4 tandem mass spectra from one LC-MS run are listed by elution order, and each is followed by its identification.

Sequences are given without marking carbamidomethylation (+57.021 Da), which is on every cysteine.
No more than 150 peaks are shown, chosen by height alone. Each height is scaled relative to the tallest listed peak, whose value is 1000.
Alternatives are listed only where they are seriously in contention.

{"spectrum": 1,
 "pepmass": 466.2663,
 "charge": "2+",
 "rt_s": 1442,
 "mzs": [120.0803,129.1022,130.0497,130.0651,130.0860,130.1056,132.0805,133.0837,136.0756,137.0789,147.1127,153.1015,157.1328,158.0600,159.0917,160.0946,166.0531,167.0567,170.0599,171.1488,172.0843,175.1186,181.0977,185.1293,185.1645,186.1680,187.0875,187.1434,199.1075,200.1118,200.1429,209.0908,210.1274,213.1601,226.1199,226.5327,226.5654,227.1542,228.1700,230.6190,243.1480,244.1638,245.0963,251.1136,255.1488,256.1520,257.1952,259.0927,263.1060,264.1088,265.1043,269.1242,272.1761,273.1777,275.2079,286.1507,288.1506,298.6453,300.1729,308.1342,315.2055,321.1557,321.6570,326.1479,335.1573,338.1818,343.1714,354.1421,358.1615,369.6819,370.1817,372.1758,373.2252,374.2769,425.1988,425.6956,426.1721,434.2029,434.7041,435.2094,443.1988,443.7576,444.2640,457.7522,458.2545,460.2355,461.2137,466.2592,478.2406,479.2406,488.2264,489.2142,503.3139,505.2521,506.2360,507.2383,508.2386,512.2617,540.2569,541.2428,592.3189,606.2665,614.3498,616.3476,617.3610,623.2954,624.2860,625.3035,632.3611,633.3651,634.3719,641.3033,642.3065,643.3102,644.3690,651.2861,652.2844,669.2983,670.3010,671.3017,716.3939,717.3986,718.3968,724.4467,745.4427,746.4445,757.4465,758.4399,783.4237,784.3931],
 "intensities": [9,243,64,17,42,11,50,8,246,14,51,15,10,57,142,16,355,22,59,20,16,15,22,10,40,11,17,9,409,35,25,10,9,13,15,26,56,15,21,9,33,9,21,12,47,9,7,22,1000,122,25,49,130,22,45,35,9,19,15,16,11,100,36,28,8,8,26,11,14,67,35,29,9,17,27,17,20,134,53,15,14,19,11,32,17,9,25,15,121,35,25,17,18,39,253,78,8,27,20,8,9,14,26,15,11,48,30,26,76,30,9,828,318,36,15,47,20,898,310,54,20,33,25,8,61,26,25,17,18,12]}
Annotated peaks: 147.1127: y1+, 275.2079: y2+, 374.2769: y3+, 503.3139: y4+, 632.3611: y5+, 745.4427: y6+, 373.2252: y6++, 300.1729: b2+, 129.1022: y1-H2O+, 130.0860: y1-NH3+, 257.1952: y2-H2O+, 614.3498: y5-H2O+, 272.1761: a2+, 457.7522: prec-NH3++, 159.0917: imm(W), 160.0946: imm(W) isotope, 273.1777: a2+ isotope, 458.2545: prec-NH3++ isotope, 633.3651: y5+ isotope, 634.3719: y5+ 2nd isotope, 746.4445: y6+ isotope
Match: WIEEVKK
Confidence: 90%
Modified residues: none; Elemental formula: C44H70N10O12; Calculated monoisotopic mass: 930.5175 Da; Bonds covered: 6 of 6
Probable second peptide in the scan: ERGYYPM[+15.9949] [z=2] - 166.0531: y1+, 263.1060: y2+, 286.1507: b2+, 343.1714: b3+, 426.1721: y3+, 506.2360: b4+, 669.2983: b5+

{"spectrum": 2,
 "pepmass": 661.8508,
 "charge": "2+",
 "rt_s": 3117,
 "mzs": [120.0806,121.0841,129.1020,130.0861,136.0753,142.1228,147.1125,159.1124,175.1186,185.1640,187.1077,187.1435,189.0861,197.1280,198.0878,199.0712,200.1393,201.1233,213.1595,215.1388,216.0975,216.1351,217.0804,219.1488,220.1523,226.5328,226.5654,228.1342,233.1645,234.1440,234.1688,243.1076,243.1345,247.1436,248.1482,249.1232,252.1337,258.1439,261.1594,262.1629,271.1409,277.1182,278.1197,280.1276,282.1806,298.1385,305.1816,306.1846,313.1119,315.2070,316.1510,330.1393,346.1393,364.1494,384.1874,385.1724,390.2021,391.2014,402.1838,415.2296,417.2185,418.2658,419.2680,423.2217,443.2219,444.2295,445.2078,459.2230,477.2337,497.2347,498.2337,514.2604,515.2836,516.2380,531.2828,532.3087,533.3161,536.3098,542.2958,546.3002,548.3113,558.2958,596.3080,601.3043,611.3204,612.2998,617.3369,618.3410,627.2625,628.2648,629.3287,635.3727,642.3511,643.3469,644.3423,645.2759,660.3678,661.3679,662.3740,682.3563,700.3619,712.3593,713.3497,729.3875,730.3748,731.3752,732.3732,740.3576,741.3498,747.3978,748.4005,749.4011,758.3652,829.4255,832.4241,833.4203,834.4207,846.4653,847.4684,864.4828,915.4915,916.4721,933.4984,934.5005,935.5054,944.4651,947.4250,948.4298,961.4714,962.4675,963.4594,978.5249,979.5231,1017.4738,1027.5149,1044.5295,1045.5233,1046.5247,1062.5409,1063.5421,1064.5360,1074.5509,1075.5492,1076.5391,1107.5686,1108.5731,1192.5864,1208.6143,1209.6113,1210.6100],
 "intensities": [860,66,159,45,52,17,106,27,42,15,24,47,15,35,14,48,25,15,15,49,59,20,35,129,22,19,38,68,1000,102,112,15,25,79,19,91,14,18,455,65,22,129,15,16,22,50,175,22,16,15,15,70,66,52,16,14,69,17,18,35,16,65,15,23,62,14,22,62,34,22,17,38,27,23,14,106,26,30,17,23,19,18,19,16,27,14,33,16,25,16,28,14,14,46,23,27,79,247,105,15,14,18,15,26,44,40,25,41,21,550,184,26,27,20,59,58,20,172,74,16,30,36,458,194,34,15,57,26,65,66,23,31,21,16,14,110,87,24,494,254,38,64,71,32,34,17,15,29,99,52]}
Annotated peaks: 147.1125: y1+, 234.1440: y2+, 305.1816: y3+, 418.2658: y4+, 532.3087: y5+, 747.3978: y7+, 846.4653: y8+, 933.4984: y9+, 1062.5409: y10+, 1209.6113: y11+, 261.1594: b2+, 390.2021: b3+, 477.2337: b4+, 129.1020: y1-H2O+, 130.0861: y1-NH3+, 216.1351: y2-H2O+, 515.2836: y5-NH3+, 642.3511: y6-H2O+, 729.3875: y7-H2O+, 730.3748: y7-NH3+, 915.4915: y9-H2O+, 916.4721: y9-NH3+, 1044.5295: y10-H2O+, 1192.5864: y11-NH3+, 596.3080: y11-H2O++, 459.2230: b4-H2O+, 558.2958: b5-H2O+, 233.1645: a2+, 159.1124: int SV-CO, 187.1077: int SV, 189.0861: int ES-CO, 198.0878: int SQ-H2O, 199.0712: int ES-H2O, 200.1393: int NI-CO, 216.0975: int SQ, 217.0804: int ES, 228.1342: int NI, 243.1076: int QN, 249.1232: int FE-CO, 277.1182: int FE, 298.1385: int ESV-H2O, 316.1510: int ESV, 330.1393: int SQN, 346.1393: int FES-H2O, 364.1494: int FES, 443.2219: int SQNI, 120.0806: imm(F), 121.0841: imm(F) isotope, 234.1688: a2+ isotope, 262.1629: b2+ isotope, 278.1197: int FE isotope, 306.1846: y3+ isotope, 391.2014: b3+ isotope, 419.2680: y4+ isotope, 444.2295: int SQNI isotope, 533.3161: y5+ isotope, 731.3752: y7-NH3+ isotope, 732.3732: y7-NH3+ 2nd isotope, 748.4005: y7+ isotope, 749.4011: y7+ 2nd isotope, 847.4684: y8+ isotope, 934.5005: y9+ isotope, 935.5054: y9+ 2nd isotope, 1063.5421: y10+ isotope, 1064.5360: y10+ 2nd isotope, 1210.6100: y11+ isotope
Match: LFESVSQNIASK
Confidence: 99%
Modified residues: none; Elemental formula: C58H95N15O20; Calculated monoisotopic mass: 1321.6878 Da; Bonds covered: 10 of 11

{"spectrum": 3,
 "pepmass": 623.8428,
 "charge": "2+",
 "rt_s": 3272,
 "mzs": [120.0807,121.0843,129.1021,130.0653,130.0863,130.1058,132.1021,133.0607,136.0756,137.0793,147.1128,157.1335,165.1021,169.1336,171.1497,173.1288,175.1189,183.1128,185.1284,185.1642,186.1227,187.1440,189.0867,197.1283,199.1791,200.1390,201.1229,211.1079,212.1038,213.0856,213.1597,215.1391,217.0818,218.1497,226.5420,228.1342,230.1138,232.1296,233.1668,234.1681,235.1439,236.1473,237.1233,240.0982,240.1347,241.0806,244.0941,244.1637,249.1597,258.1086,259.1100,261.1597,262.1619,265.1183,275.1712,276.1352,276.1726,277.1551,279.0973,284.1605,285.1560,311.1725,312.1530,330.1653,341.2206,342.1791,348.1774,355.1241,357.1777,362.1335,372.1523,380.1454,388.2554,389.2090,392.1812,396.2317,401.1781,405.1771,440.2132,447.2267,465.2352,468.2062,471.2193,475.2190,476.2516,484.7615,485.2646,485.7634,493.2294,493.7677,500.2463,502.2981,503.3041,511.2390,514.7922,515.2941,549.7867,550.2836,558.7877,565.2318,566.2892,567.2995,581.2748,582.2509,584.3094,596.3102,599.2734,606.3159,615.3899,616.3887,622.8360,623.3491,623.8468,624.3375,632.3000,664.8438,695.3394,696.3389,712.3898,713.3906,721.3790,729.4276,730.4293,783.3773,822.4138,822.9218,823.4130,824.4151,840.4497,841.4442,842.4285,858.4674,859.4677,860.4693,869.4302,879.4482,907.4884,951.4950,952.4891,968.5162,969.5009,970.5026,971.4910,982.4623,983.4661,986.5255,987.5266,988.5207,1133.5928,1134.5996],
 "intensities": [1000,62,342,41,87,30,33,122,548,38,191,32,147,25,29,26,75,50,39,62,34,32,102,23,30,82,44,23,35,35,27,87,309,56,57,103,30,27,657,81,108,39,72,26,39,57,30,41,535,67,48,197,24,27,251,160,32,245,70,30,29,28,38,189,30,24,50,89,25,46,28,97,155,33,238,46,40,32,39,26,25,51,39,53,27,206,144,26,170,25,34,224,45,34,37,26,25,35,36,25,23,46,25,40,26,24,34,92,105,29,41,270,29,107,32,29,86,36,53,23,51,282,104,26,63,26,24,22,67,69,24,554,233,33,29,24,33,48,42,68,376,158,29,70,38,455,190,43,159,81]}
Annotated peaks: 147.1128: y1+, 218.1497: y2+, 275.1712: y3+, 388.2554: y4+, 502.2981: y5+, 729.4276: y7+, 858.4674: y8+, 986.5255: y9+, 493.7677: y9++, 1133.5928: y10+, 567.2995: y10++, 261.1597: b2+, 632.3000: b5+, 129.1021: y1-H2O+, 130.0863: y1-NH3+, 200.1390: y2-H2O+, 201.1229: y2-NH3+, 840.4497: y8-H2O+, 841.4442: y8-NH3+, 968.5162: y9-H2O+, 969.5009: y9-NH3+, 484.7615: y9-H2O++, 558.7877: y10-NH3++, 500.2463: b4-H2O+, 233.1668: a2+, 623.8468: prec++, 228.1342: int NL, 230.1138: int QE-CO, 240.0982: int QE-H2O, 244.0941: int EN, 258.1086: int QE, 276.1352: int FQ, 285.1560: int NIG, 341.2206: int LNI, 342.1791: int NLN, 357.1777: int ENL, 372.1523: int QEN, 405.1771: int FQE, 471.2193: int ENLN, 120.0807: imm(F), 121.0843: imm(F) isotope, 130.1058: y1-H2O+ isotope, 234.1681: a2+ isotope, 262.1619: b2+ isotope, 276.1726: y3+ isotope, 485.2646: y9-H2O++ isotope, 485.7634: y9-H2O++ 2nd isotope, 503.3041: y5+ isotope, 730.4293: y7+ isotope, 859.4677: y8+ isotope, 860.4693: y8+ 2nd isotope, 970.5026: y9-NH3+ isotope, 987.5266: y9+ isotope, 1134.5996: y10+ isotope
Match: IFQENLNIGAK
Confidence: 99%
Modified residues: none; Elemental formula: C56H91N15O17; Calculated monoisotopic mass: 1245.6717 Da; Bonds covered: 10 of 10

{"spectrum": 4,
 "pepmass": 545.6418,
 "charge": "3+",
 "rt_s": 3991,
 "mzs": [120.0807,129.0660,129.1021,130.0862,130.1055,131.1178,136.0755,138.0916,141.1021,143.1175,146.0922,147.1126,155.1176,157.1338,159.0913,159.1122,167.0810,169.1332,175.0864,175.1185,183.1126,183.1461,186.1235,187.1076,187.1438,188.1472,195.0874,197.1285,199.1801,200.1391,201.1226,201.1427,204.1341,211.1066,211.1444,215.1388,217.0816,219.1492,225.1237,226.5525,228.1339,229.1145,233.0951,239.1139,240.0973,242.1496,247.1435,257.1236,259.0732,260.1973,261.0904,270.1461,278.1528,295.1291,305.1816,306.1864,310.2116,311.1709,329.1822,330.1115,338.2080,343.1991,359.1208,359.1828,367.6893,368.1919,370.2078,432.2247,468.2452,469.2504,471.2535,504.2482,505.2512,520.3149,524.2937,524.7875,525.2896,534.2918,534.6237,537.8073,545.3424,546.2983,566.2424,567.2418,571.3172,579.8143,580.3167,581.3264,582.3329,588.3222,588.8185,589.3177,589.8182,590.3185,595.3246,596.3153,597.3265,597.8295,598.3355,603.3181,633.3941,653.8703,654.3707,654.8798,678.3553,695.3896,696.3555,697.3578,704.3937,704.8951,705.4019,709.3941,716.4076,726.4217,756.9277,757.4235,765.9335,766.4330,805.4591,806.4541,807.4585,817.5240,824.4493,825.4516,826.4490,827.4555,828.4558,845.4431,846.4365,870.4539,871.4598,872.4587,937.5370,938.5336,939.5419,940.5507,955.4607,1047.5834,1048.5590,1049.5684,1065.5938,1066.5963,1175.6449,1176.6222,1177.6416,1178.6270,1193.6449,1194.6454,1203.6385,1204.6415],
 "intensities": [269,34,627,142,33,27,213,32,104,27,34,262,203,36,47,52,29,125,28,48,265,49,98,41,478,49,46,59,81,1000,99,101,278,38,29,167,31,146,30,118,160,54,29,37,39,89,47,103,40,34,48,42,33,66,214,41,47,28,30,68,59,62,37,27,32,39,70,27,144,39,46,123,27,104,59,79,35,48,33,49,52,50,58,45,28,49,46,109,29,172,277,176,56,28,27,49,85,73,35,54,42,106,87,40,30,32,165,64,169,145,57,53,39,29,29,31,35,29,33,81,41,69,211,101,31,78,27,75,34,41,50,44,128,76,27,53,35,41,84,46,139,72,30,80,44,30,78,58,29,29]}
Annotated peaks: 147.1126: y1+, 204.1341: y2+, 305.1816: y3+, 468.2452: y4+, 581.3264: y5+, 696.3555: y6+, 824.4493: y7+, 937.5370: y8+, 1065.5938: y9+, 1193.6449: y10+, 597.3265: y10++, 653.8703: y11++, 704.3937: y12++, 228.1339: b2+, 329.1822: b3+, 129.1021: y1-H2O+, 130.0862: y1-NH3+, 186.1235: y2-H2O+, 187.1076: y2-NH3+, 1047.5834: y9-H2O+, 1048.5590: y9-NH3+, 524.2937: y9-H2O++, 524.7875: y9-NH3++, 1175.6449: y10-H2O+, 1176.6222: y10-NH3+, 588.3222: y10-H2O++, 588.8185: y10-NH3++, 695.3896: y12-H2O++, 211.1066: b2-NH3+, 311.1709: b3-H2O+, 200.1391: a2+, 187.1438: int LT-CO, 197.1285: int LT-H2O, 215.1388: int LT, 242.1496: int IQ, 257.1236: int QQ, 343.1991: int TIQ, 370.2078: int IQQ, 471.2535: int TIQQ, 136.0755: imm(Y), 130.1055: y1-H2O+ isotope, 188.1472: int LT-CO isotope, 201.1427: a2+ isotope, 306.1864: y3+ isotope, 469.2504: y4+ isotope, 525.2896: y9-NH3++ isotope, 582.3329: y5+ isotope, 589.3177: y10-NH3++ isotope, 589.8182: y10-NH3++ 2nd isotope, 590.3185: y10-NH3++ 3rd isotope, 597.8295: y10++ isotope, 598.3355: y10++ 2nd isotope, 654.3707: y11++ isotope, 697.3578: y6+ isotope, 704.8951: y12++ isotope, 705.4019: y12++ 2nd isotope, 825.4516: y7+ isotope, 826.4490: y7+ 2nd isotope, 938.5336: y8+ isotope, 939.5419: y8+ 2nd isotope, 1049.5684: y9-NH3+ isotope, 1066.5963: y9+ isotope, 1194.6454: y10+ isotope
Match: NLTIQQIKDIYTGK
Confidence: 99%
Modified residues: none; Elemental formula: C73H123N19O23; Calculated monoisotopic mass: 1633.9039 Da; Bonds covered: 12 of 13

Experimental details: The sample derives from Fervidobacterium pennivorans DSM 9078. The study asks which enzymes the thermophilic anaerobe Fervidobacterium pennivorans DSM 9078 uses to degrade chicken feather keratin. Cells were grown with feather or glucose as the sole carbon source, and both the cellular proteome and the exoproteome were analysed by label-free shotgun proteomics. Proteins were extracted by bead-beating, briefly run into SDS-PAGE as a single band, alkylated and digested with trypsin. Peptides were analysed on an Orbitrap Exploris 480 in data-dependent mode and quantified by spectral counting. Recorded for this sample: strain: DSM 9078; genome: CP003260. Peptides were produced with trypsin as the protease. What were the spectra measured on? Orbitrap Exploris 480.